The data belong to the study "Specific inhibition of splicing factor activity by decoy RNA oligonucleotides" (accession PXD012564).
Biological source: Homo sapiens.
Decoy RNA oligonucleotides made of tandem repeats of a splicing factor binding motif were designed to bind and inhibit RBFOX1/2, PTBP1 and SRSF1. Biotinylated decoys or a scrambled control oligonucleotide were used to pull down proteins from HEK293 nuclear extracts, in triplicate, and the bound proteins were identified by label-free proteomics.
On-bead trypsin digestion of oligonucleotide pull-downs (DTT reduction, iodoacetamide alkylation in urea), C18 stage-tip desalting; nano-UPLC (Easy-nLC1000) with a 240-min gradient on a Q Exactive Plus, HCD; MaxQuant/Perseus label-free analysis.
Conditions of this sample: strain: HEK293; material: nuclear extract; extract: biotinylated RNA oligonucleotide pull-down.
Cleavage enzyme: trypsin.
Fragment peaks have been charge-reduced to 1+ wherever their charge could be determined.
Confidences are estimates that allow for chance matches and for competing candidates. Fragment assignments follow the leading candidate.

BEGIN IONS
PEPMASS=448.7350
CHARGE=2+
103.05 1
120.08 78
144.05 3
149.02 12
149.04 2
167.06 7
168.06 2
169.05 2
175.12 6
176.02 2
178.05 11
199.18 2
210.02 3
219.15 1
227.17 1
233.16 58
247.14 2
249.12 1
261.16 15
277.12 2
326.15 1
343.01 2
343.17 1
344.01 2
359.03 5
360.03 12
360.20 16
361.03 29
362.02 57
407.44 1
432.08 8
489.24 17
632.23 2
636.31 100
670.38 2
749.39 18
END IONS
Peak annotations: imm(F) 120.08, y1 175.12, a2 233.16, FE-CO internal 249.12, b2 261.16, FE internal 277.12, y3-NH3 343.17, y3 360.20, y4 489.24, y5 636.31, y6 749.39
Proposed sequence: FLFEGQR
Match confidence: 0.99
Modified residues: none
Elemental formula: C42H61N11O11
Intensity explained: 65%
Bonds covered: 5 of 6
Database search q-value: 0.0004
Measured neutral mass: 895.455 Da
Order not shown by the fragments: G5-Q6